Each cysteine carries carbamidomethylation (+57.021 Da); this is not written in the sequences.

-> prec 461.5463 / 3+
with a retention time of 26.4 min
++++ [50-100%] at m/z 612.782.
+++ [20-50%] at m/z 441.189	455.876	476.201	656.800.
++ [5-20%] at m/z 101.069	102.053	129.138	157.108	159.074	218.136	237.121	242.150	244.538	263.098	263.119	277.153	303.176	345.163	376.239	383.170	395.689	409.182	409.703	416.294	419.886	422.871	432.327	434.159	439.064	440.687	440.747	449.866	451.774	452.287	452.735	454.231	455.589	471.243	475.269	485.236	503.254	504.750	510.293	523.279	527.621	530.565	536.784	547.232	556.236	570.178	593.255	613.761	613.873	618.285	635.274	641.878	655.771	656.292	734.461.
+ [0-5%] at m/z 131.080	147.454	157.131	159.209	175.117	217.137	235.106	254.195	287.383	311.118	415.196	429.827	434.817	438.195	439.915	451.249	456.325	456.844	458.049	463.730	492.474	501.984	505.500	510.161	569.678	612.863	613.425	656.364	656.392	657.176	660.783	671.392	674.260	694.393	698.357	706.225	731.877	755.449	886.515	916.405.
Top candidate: ASLEAAIADAEQR with a calcium ion in place of two protons (+37.947 Da) (unlocalised)
Estimated confidence: 90%
Species: Homo sapiens
Ion assignments: 612.782 -> y11^2 | 102.053 -> immonium E | 303.176 -> y2 | 556.236 -> y10^2 | 101.069 -> immonium Q | 547.232 -> y10-18^2 | 503.254 -> y4 | 159.074 -> b2 | 656.292 -> y12^2 | 345.163 -> y6^2 | 157.108 -> y1-18 | 618.285 -> y5 | 175.117 -> y1 | 131.080 -> a2 | 415.196 -> y3-17

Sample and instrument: Taxon: Homo sapiens. The sample: strain: HepaRG; material: differentiated HepaRG cells. The protease used was trypsin. Instrument for these spectra: 6550 iFunnel Q-TOF LC/MS.